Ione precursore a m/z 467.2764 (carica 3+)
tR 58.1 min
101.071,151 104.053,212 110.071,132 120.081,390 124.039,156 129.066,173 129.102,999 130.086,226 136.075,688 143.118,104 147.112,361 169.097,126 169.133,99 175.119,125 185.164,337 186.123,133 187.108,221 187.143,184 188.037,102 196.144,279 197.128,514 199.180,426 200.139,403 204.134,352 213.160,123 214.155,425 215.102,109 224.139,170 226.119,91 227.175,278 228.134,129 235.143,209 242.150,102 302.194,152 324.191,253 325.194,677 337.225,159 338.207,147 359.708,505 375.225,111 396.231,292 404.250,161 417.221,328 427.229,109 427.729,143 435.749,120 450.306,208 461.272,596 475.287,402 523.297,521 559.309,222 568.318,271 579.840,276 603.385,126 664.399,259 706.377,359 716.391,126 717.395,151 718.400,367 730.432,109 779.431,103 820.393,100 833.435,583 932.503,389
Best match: QILLVDDKASIGK
Probability: 0.99
Could also be: n/a
Formula: C62H110N16O20 | Mass error: -0.6 ppm | Share of listed intensity explained: 58% | Backbone bonds with an ion: 10 of 12
Peak annotations: {"y1-H2O": 129.102, "prec-H2O^3+": 461.272, "y8": 833.435, "y10^2+": 523.297, "y7^2+": 359.708, "internal IL-CO": 199.180, "a2": 214.155, "internal KA": 200.139, "y5": 475.287, "y9": 932.503, "y1": 147.112, "y2": 204.134, "internal LV-CO": 185.164, "y8^2+": 417.221, "internal IL": 227.175, "y11^2+": 579.840, "b6-H2O": 664.399, "y1-NH3": 130.086, "y2-NH3": 187.108, "b4-H2O": 450.306, "b2-H2O": 224.139, "y4": 404.250, "b3-H2O": 337.225, "y6^2+": 302.194, "a1": 101.071, "b3-NH3": 338.207, "y2-H2O": 186.123, "y6": 603.385, "internal LV": 213.160, "internal VD": 215.102, "b7-H2O": 779.431, "b2": 242.150}

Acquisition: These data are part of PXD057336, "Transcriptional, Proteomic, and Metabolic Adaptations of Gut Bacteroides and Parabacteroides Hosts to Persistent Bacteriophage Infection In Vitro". Protein digestion was performed with trypsin. Mass spectrometer: Orbitrap Exploris 480. Fragmentation method: HCD.